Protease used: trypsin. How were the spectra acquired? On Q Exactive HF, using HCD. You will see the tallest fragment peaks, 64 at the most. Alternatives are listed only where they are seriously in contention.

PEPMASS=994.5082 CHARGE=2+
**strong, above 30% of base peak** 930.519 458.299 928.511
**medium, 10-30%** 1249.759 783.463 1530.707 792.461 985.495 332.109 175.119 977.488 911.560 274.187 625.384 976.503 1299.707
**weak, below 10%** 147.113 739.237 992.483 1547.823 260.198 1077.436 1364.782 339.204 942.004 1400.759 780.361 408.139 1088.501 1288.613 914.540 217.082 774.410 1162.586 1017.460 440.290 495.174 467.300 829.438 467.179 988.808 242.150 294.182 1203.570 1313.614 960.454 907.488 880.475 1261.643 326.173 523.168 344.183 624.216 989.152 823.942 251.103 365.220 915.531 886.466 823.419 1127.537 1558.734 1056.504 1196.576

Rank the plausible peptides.
SEDYEDPLQKPLDPTIK (probable, 90%)

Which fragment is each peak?
147.113 y1
217.082 b2
260.198 y2
326.173 internal DPL
332.109 b3
339.204 internal PLQ
408.139 internal EDY
440.290 y4-18
458.299 y4
467.179 a4
467.300 internal PLQK
495.174 b4
523.168 internal DYED
624.216 b5
625.384 y11^2+
739.237 b6
783.463 y7
886.466 y15^2+
911.560 y8
985.495 parent-18^2+
1077.436 b9
1249.759 y11
1364.782 y12
1530.707 b13

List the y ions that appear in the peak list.
y1, y2, y4, y7, y8, y11, y12 and y15.